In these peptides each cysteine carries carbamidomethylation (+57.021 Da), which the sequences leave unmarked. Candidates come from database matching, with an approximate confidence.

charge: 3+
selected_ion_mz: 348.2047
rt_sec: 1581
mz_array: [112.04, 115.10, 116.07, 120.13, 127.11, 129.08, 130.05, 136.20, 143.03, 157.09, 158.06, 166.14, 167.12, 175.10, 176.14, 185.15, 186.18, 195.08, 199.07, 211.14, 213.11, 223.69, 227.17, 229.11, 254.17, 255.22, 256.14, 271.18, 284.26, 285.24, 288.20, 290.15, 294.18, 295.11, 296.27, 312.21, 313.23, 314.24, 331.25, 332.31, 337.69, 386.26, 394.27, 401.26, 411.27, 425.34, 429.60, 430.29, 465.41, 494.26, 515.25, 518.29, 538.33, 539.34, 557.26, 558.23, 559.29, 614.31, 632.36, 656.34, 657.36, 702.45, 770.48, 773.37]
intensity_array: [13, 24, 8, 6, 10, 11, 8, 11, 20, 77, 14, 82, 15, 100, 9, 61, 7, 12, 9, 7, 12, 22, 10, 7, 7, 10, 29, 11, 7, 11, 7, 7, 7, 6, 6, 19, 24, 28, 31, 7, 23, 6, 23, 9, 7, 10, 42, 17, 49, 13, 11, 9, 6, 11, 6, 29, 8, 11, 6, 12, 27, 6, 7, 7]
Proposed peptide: IAALVEDRR
P(correct): 99%
Theoretical neutral mass: 1041.5931 Da | Precursor error: -0.8 ppm | Explained intensity: 54% | Order not fixed by the main ion series: none
Peaks accounted for:
157.09 → a2 or y1-H2O
166.14 → y2^2
175.10 → y1
185.15 → b2 or b4^2
223.69 → y3^2
256.14 → b3
288.20 → y4^2
290.15 → b6-H2O^2
313.23 → y2-H2O
314.24 → y2-NH3
331.25 → y2
337.69 → y5^2
394.27 → y6^2
429.60 → y7^2
465.41 → y8^2
557.26 → y4-H2O

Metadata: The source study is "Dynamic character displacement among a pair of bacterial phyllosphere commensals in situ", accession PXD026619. The study's record names Rhizobium sp. Leaf68 and Sphingomonas sp. Leaf257. Cell pellets lysed in urea with sonication, reduced, alkylated, trypsin digested, C18 desalted; analysed by nanoUPLC on Orbitrap Fusion Tribrid, 3% ACN/0.1% FA resolubilization. The protein sample was treated with trypsin for digestion. Peptides were fragmented with HCD and the spectra were recorded on Orbitrap Fusion. Fragment tolerance: 0.5 m/z.